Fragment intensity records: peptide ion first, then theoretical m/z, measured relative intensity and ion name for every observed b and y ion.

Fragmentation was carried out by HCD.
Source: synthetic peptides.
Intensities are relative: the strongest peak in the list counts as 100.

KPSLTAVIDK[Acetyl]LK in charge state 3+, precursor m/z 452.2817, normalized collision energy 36
147.113|12 (y1+)
157.097|2 (b3++)
226.155|17 (b2+)
260.197|26 (y2+)
313.187|4 (b3+)
329.710|2 (y5++)
426.271|11 (b4+)
430.302|38 (y3+)
527.319|18 (b5+)
545.329|100 (y4+)
598.356|90 (b6+)
658.413|77 (y5+)
697.424|34 (b7+)
757.482|10 (y6+)
828.519|3 (y7+)

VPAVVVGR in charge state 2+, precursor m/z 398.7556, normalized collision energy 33
175.119|22 (y1+)
197.128|11 (b2+)
232.140|6 (y2+)
268.166|25 (b3+)
331.209|17 (y3+)
349.221|40 (y7++)
367.234|7 (b4+)
430.277|54 (y4+)
466.302|2 (b5+)
529.346|78 (y5+)
600.383|100 (y6+)
697.436|29 (y7+)

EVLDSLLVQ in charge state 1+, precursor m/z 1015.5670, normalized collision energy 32
147.076|26 (y1+)
229.118|65 (b2+)
246.145|30 (y2+)
342.202|58 (b3+)
457.229|50 (b4+)
544.261|76 (b5+)
657.345|100 (b6+)
770.429|38 (b7+)

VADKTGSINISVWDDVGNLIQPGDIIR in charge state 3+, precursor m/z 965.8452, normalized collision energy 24
175.119|4 (y1+)
288.203|4 (y2+)
335.698|3 (y6++)
399.727|3 (y7++)
401.287|4 (y3+)
414.235|3 (b4+)
443.735|1 (b9++)
500.277|1 (b10++)
515.282|2 (b5+)
516.314|1 (y4+)
543.793|3 (b11++)
572.304|2 (b6+)
573.336|2 (y5+)
659.336|2 (b7+)
670.388|100 (y6+)
686.367|2 (b13++)
743.880|2 (b14++)
772.420|7 (b8+)
798.447|51 (y7+)
801.394|8 (b15++)
850.928|4 (b16++)
855.944|4 (y15++)
879.439|2 (b17++)
886.463|5 (b9+)
911.531|44 (y8+)
936.460|8 (b18++)
993.002|27 (b19++)
999.547|14 (b10+)
1024.615|7 (y9+)
1049.544|6 (b20++)
1086.579|5 (b11+)
1113.574|8 (b21++)
1138.658|6 (y10+)
1185.647|12 (b12+)
1195.679|22 (y11+)
1294.748|2 (y12+)
1371.727|1 (b13+)
1409.775|2 (y13+)
1486.754|1 (b14+)
1524.802|4 (y14+)
1601.781|2 (b15+)
1700.849|2 (b16+)
1710.881|3 (y15+)

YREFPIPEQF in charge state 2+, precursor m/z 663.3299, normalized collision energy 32
166.086|10 (y1+)
294.145|17 (y2+)
320.172|2 (b2+)
347.171|4 (b5++)
423.187|2 (y3+)
449.214|5 (b3+)
520.240|30 (y4+)
596.283|13 (b4+)
693.336|9 (b5+)
730.377|1 (y6+)
806.420|100 (b6+)
1032.515|26 (b8+)
1160.573|3 (b9+)

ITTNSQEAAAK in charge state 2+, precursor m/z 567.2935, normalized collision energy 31
147.113|26 (y1+)
215.139|39 (b2+)
218.150|13 (y2+)
289.187|8 (y3+)
360.224|12 (y4+)
460.228|11 (y9++)
489.267|10 (y5+)
510.751|10 (y10++)
617.325|13 (y6+)
704.357|34 (y7+)
774.363|3 (b7+)
818.400|44 (y8+)
919.448|100 (y9+)
1020.496|36 (y10+)

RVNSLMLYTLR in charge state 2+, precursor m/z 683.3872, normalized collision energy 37
175.119|100 (y1+)
256.177|3 (b2+)
288.203|7 (y2+)
370.220|2 (b3+)
389.251|3 (y3+)
407.734|2 (b7++)
539.789|2 (b9++)
552.314|8 (y4+)
570.336|11 (b5+)
665.398|9 (y5+)
701.376|40 (b6+)
796.439|20 (y6+)
814.460|40 (b7+)
909.523|16 (y7+)
977.524|21 (b8+)
996.555|13 (y8+)
1078.571|15 (b9+)
1110.598|29 (y9+)
1191.655|9 (b10+)
1209.666|35 (y10+)

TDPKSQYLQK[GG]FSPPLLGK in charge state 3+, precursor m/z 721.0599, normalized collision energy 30
147.113|9 (y1+)
204.134|35 (y2+)
217.082|20 (b2+)
312.708|4 (y6++)
317.218|19 (y3+)
410.695|2 (b7++)
430.302|2 (y4+)
527.355|12 (y5+)
550.827|17 (y9++)
614.856|6 (y10++)
624.408|100 (y6+)
652.336|8 (b10++)
657.320|8 (b6+)
671.398|4 (y11++)
711.440|64 (y7+)
820.384|16 (b7+)
858.508|62 (y8+)
924.523|5 (y15++)
933.468|10 (b8+)
973.049|25 (y16++)
1061.526|10 (b9+)
1100.646|18 (y9+)
1228.705|4 (y10+)
1303.664|2 (b10+)

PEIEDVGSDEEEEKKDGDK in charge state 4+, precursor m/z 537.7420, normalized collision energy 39
147.113|63 (y1+)
227.103|83 (b2+)
262.140|6 (y2+)
319.161|39 (y3+)
340.187|35 (b3+)
434.188|23 (y4+)
469.229|22 (b4+)
474.735|5 (y8++)
522.237|6 (y14+++)
539.257|13 (y9++)
562.283|27 (y5+)
584.256|100 (b5+)
603.778|11 (y10++)
661.291|16 (y11++)
690.378|21 (y6+)
704.807|12 (y12++)
733.318|22 (y13++)
819.421|14 (y7+)
948.463|15 (y8+)
1077.506|8 (y9+)

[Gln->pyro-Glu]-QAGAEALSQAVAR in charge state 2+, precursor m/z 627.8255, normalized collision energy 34
175.119|21 (y1+)
183.076|4 (b2+)
240.098|5 (b3+)
246.156|20 (y2+)
311.135|57 (b4+)
316.180|2 (y6++)
345.224|12 (y3+)
416.262|17 (y4+)
440.178|48 (b5+)
508.280|1 (y10++)
511.215|31 (b6+)
544.320|17 (y5+)
572.309|2 (y12++)
624.299|4 (b7+)
631.352|100 (y6+)
744.436|68 (y7+)
815.473|64 (y8+)
910.427|4 (b10+)
944.516|22 (y9+)
1080.532|2 (b12+)
1143.612|3 (y12+)